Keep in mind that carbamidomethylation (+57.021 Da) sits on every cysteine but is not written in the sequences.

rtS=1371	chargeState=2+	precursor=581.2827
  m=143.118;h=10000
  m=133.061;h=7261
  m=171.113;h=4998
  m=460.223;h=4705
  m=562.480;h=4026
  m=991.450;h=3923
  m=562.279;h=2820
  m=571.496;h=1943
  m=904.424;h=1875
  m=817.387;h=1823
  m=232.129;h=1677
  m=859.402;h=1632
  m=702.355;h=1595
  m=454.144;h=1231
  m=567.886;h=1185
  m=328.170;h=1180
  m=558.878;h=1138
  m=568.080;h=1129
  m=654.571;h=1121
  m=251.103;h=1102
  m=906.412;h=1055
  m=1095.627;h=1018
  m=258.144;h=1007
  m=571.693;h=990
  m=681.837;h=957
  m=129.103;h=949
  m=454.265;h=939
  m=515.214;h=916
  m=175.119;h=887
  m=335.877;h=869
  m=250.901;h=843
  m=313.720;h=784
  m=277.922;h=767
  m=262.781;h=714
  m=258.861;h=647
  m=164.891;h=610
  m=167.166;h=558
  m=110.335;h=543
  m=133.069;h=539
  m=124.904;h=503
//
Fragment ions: 133.061 = y(1) +N, 232.129 = y(2) +V, 460.223 = y(4) +PM, 817.387 = y(7) +DNK, 904.424 = y(8) +S, 991.450 = y(9) +S, 171.113 = b(2) +GL, 258.144 = b(3) +S, 143.118 = a(2), 328.170 = PMV internal
Interpretation: GLSSDNKPMVN (confident, 99%)
Theoretical neutral mass: 1160.5496 Da
Protein match: SAP domain-containing ribonucleoprotein (SARNP, P82979)
Residues: 136-146
Measured neutral mass: 1160.551 Da

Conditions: Sample organism: Homo sapiens. The method of fragmentation was HCD.